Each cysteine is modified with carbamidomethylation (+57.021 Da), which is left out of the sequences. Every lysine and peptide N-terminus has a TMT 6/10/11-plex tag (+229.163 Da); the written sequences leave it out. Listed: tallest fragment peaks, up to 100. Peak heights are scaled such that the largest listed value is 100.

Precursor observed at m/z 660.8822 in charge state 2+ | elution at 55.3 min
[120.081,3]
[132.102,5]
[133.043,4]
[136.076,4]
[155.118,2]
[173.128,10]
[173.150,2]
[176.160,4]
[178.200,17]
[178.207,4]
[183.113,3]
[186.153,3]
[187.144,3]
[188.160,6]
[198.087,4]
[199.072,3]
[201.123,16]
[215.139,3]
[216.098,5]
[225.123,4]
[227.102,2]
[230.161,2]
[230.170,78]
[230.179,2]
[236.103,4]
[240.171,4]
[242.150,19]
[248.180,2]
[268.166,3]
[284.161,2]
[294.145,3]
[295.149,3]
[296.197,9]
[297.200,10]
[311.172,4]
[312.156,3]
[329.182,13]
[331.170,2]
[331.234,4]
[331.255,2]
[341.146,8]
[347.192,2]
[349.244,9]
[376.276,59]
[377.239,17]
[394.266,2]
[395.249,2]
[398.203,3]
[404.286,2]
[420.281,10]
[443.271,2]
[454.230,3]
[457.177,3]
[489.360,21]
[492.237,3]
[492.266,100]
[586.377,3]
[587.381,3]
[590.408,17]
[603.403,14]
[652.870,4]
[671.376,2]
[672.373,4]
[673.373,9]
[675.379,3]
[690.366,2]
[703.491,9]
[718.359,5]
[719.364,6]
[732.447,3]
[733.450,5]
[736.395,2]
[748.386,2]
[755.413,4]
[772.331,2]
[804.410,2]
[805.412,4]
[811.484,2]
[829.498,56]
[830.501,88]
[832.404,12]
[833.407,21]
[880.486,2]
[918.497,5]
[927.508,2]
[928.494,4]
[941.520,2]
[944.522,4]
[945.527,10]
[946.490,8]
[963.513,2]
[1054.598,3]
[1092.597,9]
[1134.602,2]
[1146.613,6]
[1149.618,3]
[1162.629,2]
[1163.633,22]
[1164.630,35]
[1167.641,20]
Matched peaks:
m/z 120.081: Imm-F
m/z 230.170: intact tag
m/z 341.146: int PEN
m/z 349.244: a1
m/z 376.276: y1
m/z 377.239: b1
m/z 454.230: int PENI
m/z 489.360: y2
m/z 492.266: b2
m/z 586.377: y3-NH3
m/z 603.403: y3
m/z 690.366: a4
m/z 718.359: b4
m/z 732.447: y4
m/z 804.410: a5
m/z 811.484: y5-H2O
m/z 829.498: y5
m/z 832.404: b5
m/z 927.508: y6-NH3
m/z 944.522: y6
Likeliest peptide: FDPENIK
Estimated probability: 0.99
Also possible: none
Modifications: only the fixed ones | Molecular formula: C55[13C]8H99N11[15N]2O17 | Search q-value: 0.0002 | Stretches of unproven order: none

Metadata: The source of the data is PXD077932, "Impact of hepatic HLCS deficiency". The biological material was derived from Mus musculus. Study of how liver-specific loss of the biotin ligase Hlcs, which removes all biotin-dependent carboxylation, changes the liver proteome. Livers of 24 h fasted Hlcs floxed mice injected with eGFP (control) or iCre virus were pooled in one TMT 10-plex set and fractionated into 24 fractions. The sample: run type: fraction series; material: liver; genotype: Hlcs floxed; time: 24 h fasted; tmt mix: eGFP-injected control and iCre-injected Hlcs liver knockout; fraction: 4. Peptides were generated by digestion with trypsin. Instrument = Orbitrap Fusion Lumos; fragmentation = HCD.